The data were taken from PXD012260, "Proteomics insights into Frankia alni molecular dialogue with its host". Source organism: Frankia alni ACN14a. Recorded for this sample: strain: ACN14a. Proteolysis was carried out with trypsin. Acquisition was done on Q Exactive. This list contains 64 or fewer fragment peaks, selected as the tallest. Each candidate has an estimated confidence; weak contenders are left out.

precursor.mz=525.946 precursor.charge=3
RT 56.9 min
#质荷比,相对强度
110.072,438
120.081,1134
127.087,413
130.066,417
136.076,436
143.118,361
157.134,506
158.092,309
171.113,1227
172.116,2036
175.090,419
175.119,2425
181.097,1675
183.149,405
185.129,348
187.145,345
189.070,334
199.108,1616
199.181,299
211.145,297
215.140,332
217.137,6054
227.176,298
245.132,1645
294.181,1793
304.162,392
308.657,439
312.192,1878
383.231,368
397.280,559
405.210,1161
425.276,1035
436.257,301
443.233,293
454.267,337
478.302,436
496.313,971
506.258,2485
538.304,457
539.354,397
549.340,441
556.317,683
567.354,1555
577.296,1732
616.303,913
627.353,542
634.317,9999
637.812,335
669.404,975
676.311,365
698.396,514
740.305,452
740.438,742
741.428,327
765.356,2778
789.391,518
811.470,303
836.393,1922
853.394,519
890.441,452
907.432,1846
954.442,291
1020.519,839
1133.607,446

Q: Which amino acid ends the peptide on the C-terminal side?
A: It is arginine (R).

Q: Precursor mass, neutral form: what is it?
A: Result 1574.816 Da; calc: (m/z − 1.00728) × 3.

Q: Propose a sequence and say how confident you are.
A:
* MLPTLLAAMGATTER | very high

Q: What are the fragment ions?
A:
ion	m/z
int LA-CO	157.13
y1-NH3	158.09
int PT-CO	171.11
y1	175.12
int PT-H2O	181.10
int LP-CO	183.15
int LA	185.13
int TL-CO	187.15
int MG	189.07
int PT	199.11
int LL-CO	199.18
int LP	211.15
int TL	215.14
a2	217.14
int LL	227.18
b2	245.13
int LPT-H2O	294.18
y2	304.16
y6-H2O²⁺	308.66
int LPT	312.19
y3	405.21
int LPTL	425.28
b4	443.23
int PTLLA	496.31
y4	506.26
b5-H2O	538.30
b5	556.32
int PTLLAA	567.35
y5	577.30
y6-H2O	616.30
y6	634.32
b6	669.40
b7	740.44
y7	765.36
b8	811.47
y8	836.39
y9	907.43
y10	1020.52
y11	1133.61